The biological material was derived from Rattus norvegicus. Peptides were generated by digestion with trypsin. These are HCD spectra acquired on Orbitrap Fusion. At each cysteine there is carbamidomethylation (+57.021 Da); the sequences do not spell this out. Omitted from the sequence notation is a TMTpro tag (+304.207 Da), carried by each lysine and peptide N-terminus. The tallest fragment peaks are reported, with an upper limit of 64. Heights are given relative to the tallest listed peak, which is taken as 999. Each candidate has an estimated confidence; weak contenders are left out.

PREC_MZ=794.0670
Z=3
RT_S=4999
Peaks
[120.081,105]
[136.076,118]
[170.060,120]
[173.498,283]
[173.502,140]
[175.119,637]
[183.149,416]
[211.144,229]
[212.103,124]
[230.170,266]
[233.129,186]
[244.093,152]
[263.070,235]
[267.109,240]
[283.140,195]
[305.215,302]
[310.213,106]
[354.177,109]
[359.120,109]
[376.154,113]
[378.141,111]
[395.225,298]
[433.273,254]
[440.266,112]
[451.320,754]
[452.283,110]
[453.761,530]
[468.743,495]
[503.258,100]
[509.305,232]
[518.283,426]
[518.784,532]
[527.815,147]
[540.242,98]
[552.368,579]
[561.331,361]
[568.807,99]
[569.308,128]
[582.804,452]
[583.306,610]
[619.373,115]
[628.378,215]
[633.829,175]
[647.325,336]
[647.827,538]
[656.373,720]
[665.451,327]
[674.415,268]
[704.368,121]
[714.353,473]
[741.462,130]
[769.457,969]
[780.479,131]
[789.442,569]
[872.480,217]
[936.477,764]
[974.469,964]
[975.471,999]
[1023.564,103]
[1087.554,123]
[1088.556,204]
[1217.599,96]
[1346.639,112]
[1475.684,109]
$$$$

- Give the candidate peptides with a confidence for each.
  FGFLHEEELPYPNAAADR
Confidence in the match: 0.99

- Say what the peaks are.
  y9 isotope = 975.471; b4 = 769.457; y9 = 974.469; b3 = 656.373; y1 = 175.119; b7++ isotope = 583.306; b6++ isotope = 518.784; b5++ = 453.761; y7 = 714.353; b7++ = 582.804; b6++ = 518.283; b8++ = 647.325; tag ion = 305.215; b2 = 509.305; a3 = 628.378; internal PNA = 283.140; a4 = 741.462; y10 = 1087.554; imm. Y = 136.076; b1 = 452.283; internal PNAA = 354.177; imm. F = 120.081; y5 = 503.258; internal PNAAAD = 540.242

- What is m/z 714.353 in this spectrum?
  Ion: y7. m/z: 714.353. Corresponds to the last 7 residues (PNAAADR), charge 1+.

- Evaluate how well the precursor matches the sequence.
  Expected m/z 794.0679; deviation -1.2 ppm.